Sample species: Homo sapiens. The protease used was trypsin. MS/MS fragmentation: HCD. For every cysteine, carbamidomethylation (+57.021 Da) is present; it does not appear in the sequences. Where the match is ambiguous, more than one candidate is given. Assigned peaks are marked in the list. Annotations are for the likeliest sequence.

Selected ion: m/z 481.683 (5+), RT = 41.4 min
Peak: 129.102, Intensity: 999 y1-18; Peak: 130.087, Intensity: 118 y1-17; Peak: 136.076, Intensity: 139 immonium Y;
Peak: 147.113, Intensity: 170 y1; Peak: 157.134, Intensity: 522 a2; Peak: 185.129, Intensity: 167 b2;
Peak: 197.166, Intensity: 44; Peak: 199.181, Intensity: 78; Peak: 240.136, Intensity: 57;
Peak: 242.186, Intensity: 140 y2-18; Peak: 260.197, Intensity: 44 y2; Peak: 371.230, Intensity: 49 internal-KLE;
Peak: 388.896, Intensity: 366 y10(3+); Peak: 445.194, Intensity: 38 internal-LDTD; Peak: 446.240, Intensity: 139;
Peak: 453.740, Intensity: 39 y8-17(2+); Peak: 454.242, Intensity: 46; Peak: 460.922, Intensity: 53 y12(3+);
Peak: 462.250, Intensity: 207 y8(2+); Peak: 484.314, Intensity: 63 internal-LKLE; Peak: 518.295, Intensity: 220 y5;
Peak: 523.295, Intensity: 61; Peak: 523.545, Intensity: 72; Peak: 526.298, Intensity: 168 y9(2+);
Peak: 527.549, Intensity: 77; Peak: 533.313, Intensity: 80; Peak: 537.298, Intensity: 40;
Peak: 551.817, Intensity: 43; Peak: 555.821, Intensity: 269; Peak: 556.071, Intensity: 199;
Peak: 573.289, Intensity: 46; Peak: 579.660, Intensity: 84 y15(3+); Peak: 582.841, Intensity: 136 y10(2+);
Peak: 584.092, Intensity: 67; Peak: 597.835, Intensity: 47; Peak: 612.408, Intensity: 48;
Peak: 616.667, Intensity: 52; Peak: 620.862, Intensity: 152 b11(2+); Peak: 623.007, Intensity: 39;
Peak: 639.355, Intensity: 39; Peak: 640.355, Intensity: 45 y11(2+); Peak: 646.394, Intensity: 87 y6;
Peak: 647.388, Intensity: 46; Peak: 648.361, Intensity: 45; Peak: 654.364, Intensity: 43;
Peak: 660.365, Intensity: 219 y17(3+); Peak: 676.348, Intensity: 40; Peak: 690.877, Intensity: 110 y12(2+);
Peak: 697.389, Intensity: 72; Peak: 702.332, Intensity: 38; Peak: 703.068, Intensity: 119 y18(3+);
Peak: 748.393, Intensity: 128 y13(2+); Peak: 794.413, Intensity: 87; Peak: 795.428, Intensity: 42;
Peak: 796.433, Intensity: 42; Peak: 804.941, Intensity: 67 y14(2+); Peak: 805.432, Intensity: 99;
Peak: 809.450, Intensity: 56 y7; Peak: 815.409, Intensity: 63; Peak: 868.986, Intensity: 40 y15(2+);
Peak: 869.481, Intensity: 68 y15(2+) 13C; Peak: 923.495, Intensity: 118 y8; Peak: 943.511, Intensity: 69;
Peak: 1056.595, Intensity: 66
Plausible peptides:
* ALLKLEKLDTDLKNYKGNSIK: 99%
Modified residues: none | Molecular formula: C108H186N28O33 | Monoisotopic mass: 2403.3737 Da | Backbone bonds with an ion: 16 of 20 | Residues the ladder does not order: A1-L2, L5-E6, G17-S19